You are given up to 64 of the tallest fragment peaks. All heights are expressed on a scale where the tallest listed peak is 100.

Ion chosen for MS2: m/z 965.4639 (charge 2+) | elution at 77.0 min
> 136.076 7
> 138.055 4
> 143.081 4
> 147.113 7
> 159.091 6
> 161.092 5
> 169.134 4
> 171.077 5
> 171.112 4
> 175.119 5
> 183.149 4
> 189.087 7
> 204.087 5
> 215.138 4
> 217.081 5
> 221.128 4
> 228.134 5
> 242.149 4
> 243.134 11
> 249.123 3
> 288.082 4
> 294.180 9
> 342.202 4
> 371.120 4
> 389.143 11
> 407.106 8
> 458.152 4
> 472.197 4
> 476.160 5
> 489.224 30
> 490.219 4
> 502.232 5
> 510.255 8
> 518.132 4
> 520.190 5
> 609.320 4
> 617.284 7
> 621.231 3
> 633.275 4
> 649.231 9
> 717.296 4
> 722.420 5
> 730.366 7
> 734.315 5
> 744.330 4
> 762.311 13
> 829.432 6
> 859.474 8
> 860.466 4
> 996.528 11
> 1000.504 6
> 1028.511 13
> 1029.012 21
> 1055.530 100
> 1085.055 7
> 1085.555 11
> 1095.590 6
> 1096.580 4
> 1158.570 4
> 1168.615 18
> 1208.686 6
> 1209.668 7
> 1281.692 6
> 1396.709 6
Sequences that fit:
* IEMC[+57.0215]DLLPEVLQPGC[+57.0215]R, near certain, 99%
Modified residues: carbamidomethylation on C4 and carbamidomethylation on C15
Monoisotopic mass: 1928.9158 Da
Mass error: -1.3 ppm
Matched intensity: 49%
Bond coverage: 10 of 15
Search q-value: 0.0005
Protein match: Cellulase (PSYICH_LOCUS4951, A0A9P0GBD6)
Location: 193-208
Organism: Psylliodes chrysocephalus
Neutral mass: 1928.913 Da
Ions assigned: 175.119 y1 | 215.138 a2 | 242.149 internal LQ | 243.134 b2 | 342.202 internal DLL | 407.106 internal MC[+57.0215]D | 472.197 y4-NH3 | 489.224 y4 | 502.232 internal C[+57.0215]DLL | 520.190 internal MC[+57.0215]DL | 617.284 y5 | 649.231 b5 | 730.366 y6 | 762.311 b6 | 829.432 y7 | 1055.530 y9 | 1168.615 y10 | 1281.692 y11 | 1396.709 y12

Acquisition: Sample: Psylliodes chrysocephalus. The sample: material: whole body, adult females (pool of 4). Digestion protease: trypsin. Acquisition details: instrument Q Exactive, fragmentation HCD.